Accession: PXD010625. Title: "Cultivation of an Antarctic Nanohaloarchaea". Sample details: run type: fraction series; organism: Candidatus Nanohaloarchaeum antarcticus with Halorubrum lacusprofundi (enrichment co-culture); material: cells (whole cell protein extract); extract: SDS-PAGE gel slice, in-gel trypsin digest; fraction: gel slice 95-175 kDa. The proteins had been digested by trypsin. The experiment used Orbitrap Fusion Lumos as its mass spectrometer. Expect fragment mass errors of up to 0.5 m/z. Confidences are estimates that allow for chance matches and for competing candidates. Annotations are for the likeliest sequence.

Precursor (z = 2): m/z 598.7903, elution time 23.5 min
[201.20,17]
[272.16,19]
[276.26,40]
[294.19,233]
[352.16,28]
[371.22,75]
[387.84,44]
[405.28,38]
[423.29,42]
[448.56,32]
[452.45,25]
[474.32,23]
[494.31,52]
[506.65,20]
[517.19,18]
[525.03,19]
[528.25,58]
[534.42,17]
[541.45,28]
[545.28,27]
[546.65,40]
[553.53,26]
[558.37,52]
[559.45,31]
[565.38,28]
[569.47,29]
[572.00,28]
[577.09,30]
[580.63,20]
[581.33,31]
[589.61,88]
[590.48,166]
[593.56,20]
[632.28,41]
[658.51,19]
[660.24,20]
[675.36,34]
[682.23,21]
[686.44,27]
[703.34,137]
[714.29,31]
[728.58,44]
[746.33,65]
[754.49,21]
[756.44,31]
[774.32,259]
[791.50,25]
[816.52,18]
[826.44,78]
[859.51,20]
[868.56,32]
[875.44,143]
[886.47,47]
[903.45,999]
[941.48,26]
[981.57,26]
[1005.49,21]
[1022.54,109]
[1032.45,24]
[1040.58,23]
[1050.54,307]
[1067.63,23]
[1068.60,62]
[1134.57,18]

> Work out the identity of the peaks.
- y2-18, 276.26
- y2, 294.19
- b3, 371.22
- y3-18, 405.28
- y3, 423.29
- y4, 494.31
- y5, 565.38
- prec-18^2, 589.61
- b5, 632.28
- a6, 675.36
- b6, 703.34
- b7-18, 756.44
- b7, 774.32
- y7, 826.44
- a8, 875.44
- b8-17, 886.47
- b8, 903.45
- y8, 941.48
- a9 or y9-18, 1022.54
- b9-18, 1032.45
- y9, 1040.58
- b9, 1050.54

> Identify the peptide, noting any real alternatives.
#1 RVDTC[Carbamidomethyl]AAEFK, probability 0.99

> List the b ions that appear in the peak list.
b3, b5, b6, b7, b8 and b9.

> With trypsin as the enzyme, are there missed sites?
Yes, 1: after R1.